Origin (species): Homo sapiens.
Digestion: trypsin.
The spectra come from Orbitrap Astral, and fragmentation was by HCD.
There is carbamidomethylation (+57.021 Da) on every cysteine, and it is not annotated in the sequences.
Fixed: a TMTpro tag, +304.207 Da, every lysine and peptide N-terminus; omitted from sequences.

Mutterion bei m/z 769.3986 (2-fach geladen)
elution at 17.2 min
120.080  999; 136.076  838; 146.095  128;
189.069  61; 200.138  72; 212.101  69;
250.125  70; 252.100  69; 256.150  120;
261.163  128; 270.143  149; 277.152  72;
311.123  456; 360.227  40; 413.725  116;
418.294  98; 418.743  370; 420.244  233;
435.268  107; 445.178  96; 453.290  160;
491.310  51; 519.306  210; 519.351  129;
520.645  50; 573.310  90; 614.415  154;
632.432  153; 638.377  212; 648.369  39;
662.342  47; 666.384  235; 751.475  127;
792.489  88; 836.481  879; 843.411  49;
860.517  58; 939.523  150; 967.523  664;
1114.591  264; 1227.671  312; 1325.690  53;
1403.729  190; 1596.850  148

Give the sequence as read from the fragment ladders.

Precursor at m/z 769.3986 and 2+, hence neutral mass 1536.783 Da.

b series, N-terminal residue first, counted from a proton (1.007):
b1 420.244: +419.237 = D with the terminal +304.21
b2 519.306: +99.062 = V
b3 666.384: +147.078 = F
b5 836.481: +170.097 = a mass that would fit A + V, or G + L/I
b6 967.523: +131.042 = M
b7 1114.591: +147.068 = F
b8 1227.671: +113.080 = L/I
From the last b ion to the whole peptide (MH+, less water): 292.11 = a mass that would fit E + Y

That gives DVF[170.097]MFL[292.11]; these steps do not settle the rest. Leu and Ile weigh the same, so both are written L.

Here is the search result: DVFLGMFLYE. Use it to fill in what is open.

Gap 170.097 -> LG (170.106)
Gap 292.11 -> YE (292.106)
Whole peptide: calculated 1536.786 Da, measured 1536.783.

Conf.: 0.99
Peak annotations: Imm-F 120.08, b5 836.48, Imm-Y 136.08, b6 967.52, y2 311.12, b8 1227.67, b7 1114.59, b3 666.38, b1 420.24, a3 638.38, b2 519.31, a6 939.52, internal LY 277.15, internal GM 189.07, a2 491.31, internal VFL 360.23, b3-H2O 648.37